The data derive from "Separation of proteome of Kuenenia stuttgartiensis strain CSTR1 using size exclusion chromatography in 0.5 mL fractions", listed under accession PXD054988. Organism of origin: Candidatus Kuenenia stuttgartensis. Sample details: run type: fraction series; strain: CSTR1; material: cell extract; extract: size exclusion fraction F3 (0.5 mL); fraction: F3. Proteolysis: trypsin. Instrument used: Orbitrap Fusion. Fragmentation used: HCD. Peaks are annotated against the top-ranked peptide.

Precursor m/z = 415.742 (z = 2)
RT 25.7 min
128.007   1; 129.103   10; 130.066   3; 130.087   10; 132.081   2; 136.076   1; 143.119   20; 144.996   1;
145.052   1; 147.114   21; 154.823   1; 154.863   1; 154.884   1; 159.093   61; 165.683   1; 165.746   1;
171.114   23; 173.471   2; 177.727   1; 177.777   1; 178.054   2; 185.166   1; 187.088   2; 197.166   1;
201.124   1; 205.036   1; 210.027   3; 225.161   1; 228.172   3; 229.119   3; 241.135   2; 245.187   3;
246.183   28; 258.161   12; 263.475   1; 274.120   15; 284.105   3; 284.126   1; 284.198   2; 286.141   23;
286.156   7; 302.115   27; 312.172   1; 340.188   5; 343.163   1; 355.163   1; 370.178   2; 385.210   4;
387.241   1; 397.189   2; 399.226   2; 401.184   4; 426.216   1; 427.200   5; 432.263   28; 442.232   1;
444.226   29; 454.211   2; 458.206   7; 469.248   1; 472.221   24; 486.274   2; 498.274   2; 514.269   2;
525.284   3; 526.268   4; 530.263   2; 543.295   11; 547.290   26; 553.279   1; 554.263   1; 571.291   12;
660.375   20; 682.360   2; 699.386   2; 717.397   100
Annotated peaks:
147.114 y1
246.183 y2
432.263 y3
547.290 y4
660.375 y5
717.397 y6
171.114 b2
284.198 b3
399.226 b4
129.103 y1-18
130.087 y1-17
228.172 y2-18
530.263 y4-17
699.386 y6-18
143.119 a2
201.124 internal-LD-28
229.119 internal-LD
258.161 internal-WV-28
274.120 internal-DW-28
286.141 internal-GLD
286.156 internal-WV
302.115 internal-DW
401.184 internal-DWV
472.221 internal-GLDW
514.269 internal-LDWV
159.093 Imm-W
Likeliest peptide: LGLDWVK, probability 99%
Formula: C40H63N9O10
Calculated mass: 829.4698 Da
Bonds covered: 6 of 6
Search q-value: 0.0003
Protein match: ATP synthase gamma chain (atpG, A0A6G7GQ44)
Position in protein: 146-152
Organism: Kuenenia stuttgartiensis
Residues the ladder does not order: none